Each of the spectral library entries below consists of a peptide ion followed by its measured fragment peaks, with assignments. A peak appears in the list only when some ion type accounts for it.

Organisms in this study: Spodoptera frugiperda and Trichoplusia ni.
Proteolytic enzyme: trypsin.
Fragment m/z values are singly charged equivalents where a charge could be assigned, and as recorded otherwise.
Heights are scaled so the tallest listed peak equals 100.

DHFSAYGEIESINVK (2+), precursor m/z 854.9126
110.0716	9	Imm-H
120.0809	3	Imm-F
129.1024	6	y(1)-H2O
130.0865	6	y(1)-NH3
136.0758	4	Imm-Y
147.1129	11	y(1)
173.1286	2	internal SI-CO
186.1237	4	internal NV-CO
201.1234	2	internal SI
214.1185	2	internal NV
215.1391	5	internal EI-CO
225.0984	13	a(2)
228.1347	2	internal IN
235.0830	7	b(2)-H2O
243.1333	3	internal EI
246.1812	6	y(2)
253.0933	100	b(2)
257.1402	2	internal HF-CO
285.1349	4	internal HF
300.1576	2	internal GEI
315.1663	3	internal SIN
343.1977	5	y(3)-NH3
350.1343	2	internal YGE
360.2241	14	y(3)
372.1669	2	a(3)
382.1506	8	b(3)-H2O
400.1615	35	b(3)
469.1816	7	b(4)-H2O
473.3082	4	y(4)
487.1926	7	b(4)
540.2198	11	b(5)-H2O
558.2295	6	b(5)
560.3402	9	y(5)
689.3831	4	y(6)
693.2978	2	a(6)
721.2935	5	b(6)
778.3133	2	b(7)
802.4692	4	y(7)
907.3566	10	b(8)
988.5308	9	y(9)
1020.4431	5	b(9)
1149.4867	3	b(10)
1151.5974	8	y(10)
1218.5079	5	b(11)-H2O
1222.6350	4	y(11)
1309.6628	8	y(12)
1456.7324	7	y(13)
ID confidence: confident, 99%

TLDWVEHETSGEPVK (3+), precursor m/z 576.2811
110.0714	15	Imm-H
129.1022	19	y(1)-H2O
130.0862	15	y(1)-NH3
147.1126	24	y(1)
159.0912	7	Imm-W
187.0716	5	internal GE
187.1438	100	a(2)
197.1282	8	b(2)-H2O
201.1230	5	internal LD-CO
215.1387	12	b(2)
229.1174	3	internal LD
246.1805	4	y(2)
249.0984	3	internal EH-H2O
267.1085	7	internal EH
274.1193	12	internal DW-CO
302.1133	20	internal DW
330.1660	3	b(3)
343.2334	17	y(3)
396.1519	2	internal EHE
401.1812	3	internal DWV
616.3326	3	y(6)
717.3757	6	y(7)
846.4186	7	y(8)
983.4786	14	y(9)
1112.5200	8	y(10)
1211.5889	5	y(11)
ID confidence: confident, 99%

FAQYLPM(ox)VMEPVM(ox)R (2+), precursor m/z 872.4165
120.0810	38	Imm-F
136.0757	10	Imm-Y
175.1190	8	y(1)
191.1179	15	a(2)
219.1129	26	b(2)
319.1772	4	a(3)
344.1635	9	internal PM(ox)V
347.1714	63	b(3)
363.1660	16	internal AQY
405.2140	9	internal QYL
454.2773	23	y(4)-CH4SO
482.2395	11	a(4)
510.2347	16	b(4)
518.2755	19	y(4)
583.3203	5	y(5)-CH4SO
595.3243	4	a(5)
604.2454	4	internal PM(ox)VME
623.3201	4	b(5)
647.3182	5	y(5)
714.3612	9	y(6)-CH4SO
778.3577	9	y(6)
813.4282	7	y(7)-CH4SO
877.4261	7	y(7)
960.4626	5	y(8)-CH4SO
1057.5164	100	y(9)-CH4SO
1121.5146	40	y(9)
1170.6011	11	y(10)-CH4SO
1234.5966	4	y(10)
1333.6656	5	y(11)-CH4SO
ID confidence: confident, 99%